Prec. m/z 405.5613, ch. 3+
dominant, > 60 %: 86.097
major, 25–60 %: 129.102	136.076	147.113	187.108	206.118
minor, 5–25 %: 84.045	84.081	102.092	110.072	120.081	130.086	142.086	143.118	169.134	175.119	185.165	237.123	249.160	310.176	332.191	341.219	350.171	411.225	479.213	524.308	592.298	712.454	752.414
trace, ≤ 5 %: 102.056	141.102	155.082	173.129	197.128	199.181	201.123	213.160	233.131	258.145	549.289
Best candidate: LYK(+58.01)EVITYK
Certainty: 70%
Competing matches: n/a
Observed mass: 1213.662 Da
Labelled peaks:
- 86.097: L/I immonium
- 136.076: Y immonium
- 147.113: y(1)
- 206.118: y(3)^2+
- 129.102: y(1)-H2O
- 130.086: y(1)-NH3
- 84.081: K-NH3 immonium
- 411.225: y(3)
- 310.176: y(2)
- 185.165: internal VI-CO
- 249.160: a(2)
- 479.213: internal YK(+58.01)E
- 350.171: internal YK(+58.01)
- 752.414: y(6)
- 84.045: E-H2O immonium
- 592.298: b(4)
- 524.308: y(4)
- 213.160: internal VI
- 102.056: E immonium

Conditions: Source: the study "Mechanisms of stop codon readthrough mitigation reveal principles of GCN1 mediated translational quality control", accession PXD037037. Organisms in this study: Caenorhabditis elegans and Homo sapiens. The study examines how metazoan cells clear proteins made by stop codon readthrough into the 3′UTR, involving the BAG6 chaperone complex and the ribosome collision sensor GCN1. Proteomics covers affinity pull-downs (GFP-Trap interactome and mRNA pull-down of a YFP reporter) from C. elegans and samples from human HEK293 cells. The peptides come from proteins digested with trypsin. Run on Q Exactive HF, fragmented with HCD.